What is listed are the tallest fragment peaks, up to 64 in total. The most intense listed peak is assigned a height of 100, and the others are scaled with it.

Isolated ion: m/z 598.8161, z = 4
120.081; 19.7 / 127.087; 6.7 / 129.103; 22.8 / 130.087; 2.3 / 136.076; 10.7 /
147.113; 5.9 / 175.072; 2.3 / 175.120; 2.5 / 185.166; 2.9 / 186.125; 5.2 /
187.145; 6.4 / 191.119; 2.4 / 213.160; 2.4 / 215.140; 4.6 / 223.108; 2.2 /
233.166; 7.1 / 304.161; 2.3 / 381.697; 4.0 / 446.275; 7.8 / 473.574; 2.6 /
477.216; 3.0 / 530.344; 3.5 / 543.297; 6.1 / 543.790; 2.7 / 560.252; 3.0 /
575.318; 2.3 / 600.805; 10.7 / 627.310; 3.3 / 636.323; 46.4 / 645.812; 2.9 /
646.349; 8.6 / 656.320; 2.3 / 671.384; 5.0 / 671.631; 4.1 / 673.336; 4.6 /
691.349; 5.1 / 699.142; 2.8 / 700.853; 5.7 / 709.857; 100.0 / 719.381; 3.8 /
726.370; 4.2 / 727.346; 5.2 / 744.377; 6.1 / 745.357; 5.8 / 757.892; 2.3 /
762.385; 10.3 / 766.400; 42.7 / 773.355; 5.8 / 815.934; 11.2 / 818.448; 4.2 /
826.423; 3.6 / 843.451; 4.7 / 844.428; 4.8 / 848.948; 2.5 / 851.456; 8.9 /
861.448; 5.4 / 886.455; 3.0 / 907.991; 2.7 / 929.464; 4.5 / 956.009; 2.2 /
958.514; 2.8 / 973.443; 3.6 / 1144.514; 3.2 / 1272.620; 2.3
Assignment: SSMK(carb)TLAVLFADRPADAEGGGKK
Estimated probability: 60%
Other contenders: (carb)-SSMKTLAVLFADRPADAEGGGKK (15%); something else (25%)
Precursor neutral mass: 2391.235 Da
Peaks accounted for for the first candidate: {"immonium F": 120.081, "y1-H2O+": 129.103, "y1-NH3+": 130.087, "y1+": 147.113, "b2+": 175.072, "int(VL-CO)": 185.166, "int(GK)": 186.125, "int(TL-CO)": 187.145, "int(VL)": 213.160, "int(TL)": 215.140, "b7++": 381.697, "y5+": 446.275, "y14+++": 473.574, "b4+": 477.216, "y11++": 543.297, "b5-H2O+": 560.252, "y6+": 575.318, "y12++": 600.805, "y13-H2O++": 627.310, "y13++": 636.323, "y7+": 646.349, "b6-H2O+": 673.336, "b6+": 691.349, "y14-H2O++": 700.853, "y14++": 709.857, "b7-H2O+": 744.377, "b7-NH3+": 745.357, "y15-NH3++": 757.892, "b7+": 762.385, "y15++": 766.400, "y16++": 815.934, "b8-H2O+": 843.451, "b8-NH3+": 844.428, "y17++": 851.456, "b8+": 861.448, "y18++": 907.991, "y10+": 929.464, "y19++": 958.514}

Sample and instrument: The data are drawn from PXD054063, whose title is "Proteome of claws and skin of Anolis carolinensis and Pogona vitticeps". Organisms in this study: Anolis carolinensis and Pogona vitticeps. Sample details: material: back skin. Cleaved with trypsin. Run on Orbitrap Exploris 480, fragmented with HCD.